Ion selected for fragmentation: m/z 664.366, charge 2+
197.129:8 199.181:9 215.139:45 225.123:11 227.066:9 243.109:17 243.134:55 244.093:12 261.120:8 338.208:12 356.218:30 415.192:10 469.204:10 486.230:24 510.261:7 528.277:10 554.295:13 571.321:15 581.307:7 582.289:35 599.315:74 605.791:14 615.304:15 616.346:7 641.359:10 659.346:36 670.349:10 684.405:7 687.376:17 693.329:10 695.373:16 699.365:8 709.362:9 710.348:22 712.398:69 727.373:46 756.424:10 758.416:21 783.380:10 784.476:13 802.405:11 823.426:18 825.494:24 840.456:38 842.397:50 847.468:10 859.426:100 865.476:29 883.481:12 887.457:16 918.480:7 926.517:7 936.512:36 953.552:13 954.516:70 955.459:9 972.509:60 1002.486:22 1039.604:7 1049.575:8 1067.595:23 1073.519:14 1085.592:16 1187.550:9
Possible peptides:
1. ELLIGDKNALQN 99%
Modified residues: none | Calculated monoisotopic mass: 1326.7143 Da | Backbone bonds with an ion: 8 of 11 | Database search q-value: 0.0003 | Source protein: Periostin (Postn, Q62009) | Protein positions: 552-563 | Species: Mus musculus | Order taken from the database: E1-L2, K7-N8, Q11-N12
Identified fragments: 261.12 -> y2, 687.38 -> y6, 802.41 -> y7, 859.43 -> y8, 972.51 -> y9, 1085.59 -> y10, 243.13 -> b2, 356.22 -> b3, 641.36 -> b6, 883.48 -> b8, 954.52 -> b9, 1067.60 -> b10, 243.11 -> y2-18, 244.09 -> y2-17, 670.35 -> y6-17, 842.40 -> y8-17, 225.12 -> b2-18, 338.21 -> b3-18, 865.48 -> b8-18, 936.51 -> b9-18, 215.14 -> a2, 415.19 -> internal GDKN

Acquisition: The sample was taken from Mus musculus. The proteins underwent trypsin digestion. Acquired on Q Exactive.